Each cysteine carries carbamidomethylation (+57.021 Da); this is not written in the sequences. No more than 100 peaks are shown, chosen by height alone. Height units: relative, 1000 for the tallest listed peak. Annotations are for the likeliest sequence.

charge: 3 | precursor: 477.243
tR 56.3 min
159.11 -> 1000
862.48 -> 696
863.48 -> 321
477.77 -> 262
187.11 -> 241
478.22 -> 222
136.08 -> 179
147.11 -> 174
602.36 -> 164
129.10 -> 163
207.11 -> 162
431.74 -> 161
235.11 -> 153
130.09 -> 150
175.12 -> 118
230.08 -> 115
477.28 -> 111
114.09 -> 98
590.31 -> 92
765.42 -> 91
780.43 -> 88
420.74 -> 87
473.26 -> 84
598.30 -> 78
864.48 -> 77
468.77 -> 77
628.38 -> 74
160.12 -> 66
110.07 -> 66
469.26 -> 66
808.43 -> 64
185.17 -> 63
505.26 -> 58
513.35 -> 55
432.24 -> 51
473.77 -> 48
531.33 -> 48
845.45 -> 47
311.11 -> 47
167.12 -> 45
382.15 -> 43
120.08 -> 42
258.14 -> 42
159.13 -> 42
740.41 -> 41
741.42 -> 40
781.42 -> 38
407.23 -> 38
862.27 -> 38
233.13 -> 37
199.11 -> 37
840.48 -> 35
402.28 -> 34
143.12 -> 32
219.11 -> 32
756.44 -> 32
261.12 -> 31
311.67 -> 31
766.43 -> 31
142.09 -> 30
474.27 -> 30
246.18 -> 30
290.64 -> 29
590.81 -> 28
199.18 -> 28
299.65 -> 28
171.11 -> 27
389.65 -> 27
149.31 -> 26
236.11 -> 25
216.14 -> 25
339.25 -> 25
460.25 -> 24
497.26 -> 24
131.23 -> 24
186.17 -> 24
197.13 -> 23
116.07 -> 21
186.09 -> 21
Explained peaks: 159.11 a2, 862.48 y7, 863.48 y7 iso1, 187.11 b2, 136.08 Imm-Y, 602.36 y5, 207.11 internal AY-CO, 431.74 y7++, 235.11 internal AY, 175.12 y1, 765.42 y6, 473.26 y8-CH4SO++, 864.48 y7 iso2, 160.12 a2 iso1, 505.26 y8++, 432.24 y7++ iso1, 473.77 y8-CH4SO++ iso1, 531.33 y4, 845.45 y7-NH3, 311.11 internal YM(+15.99), 382.15 internal AYM(+15.99), 258.14 b3, 233.13 internal PY-CO, 402.28 y3, 143.12 internal VA-CO, 261.12 internal PY, 766.43 y6 iso1, 474.27 y8-CH4SO++ iso2, 171.11 internal VA, 236.11 internal AY iso1
Best match: SVAYM(+15.99)PYAEVKR - very high
Modifications: oxidation on M5 | Theoretical neutral mass: 1428.7071 Da | Explained intensity: 58% | Backbone bonds with an ion: 9 of 11 | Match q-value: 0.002 | Protein: Nuclear receptor co-repressor 1 (Ncor1, Q3UV08) | Protein's organism: Mus musculus | Observed mass: 1428.707 Da | Stretches of unproven order: S1-V2, V10-K11

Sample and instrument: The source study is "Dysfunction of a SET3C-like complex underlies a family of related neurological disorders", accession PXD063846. Species sampled: Mus musculus. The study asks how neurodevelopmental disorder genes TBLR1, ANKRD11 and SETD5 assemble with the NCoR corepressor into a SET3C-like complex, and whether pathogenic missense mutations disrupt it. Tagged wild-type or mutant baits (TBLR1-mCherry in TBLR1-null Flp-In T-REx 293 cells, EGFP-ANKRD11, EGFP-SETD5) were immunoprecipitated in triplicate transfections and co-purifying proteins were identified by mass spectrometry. Conditions of this sample: strain: Flp-In T-REx 293; material: cells; genotype: TBLR1 knockout; treatment: bait: wild-type TBLR1-mCherry. Proteolysis: trypsin. These are HCD spectra.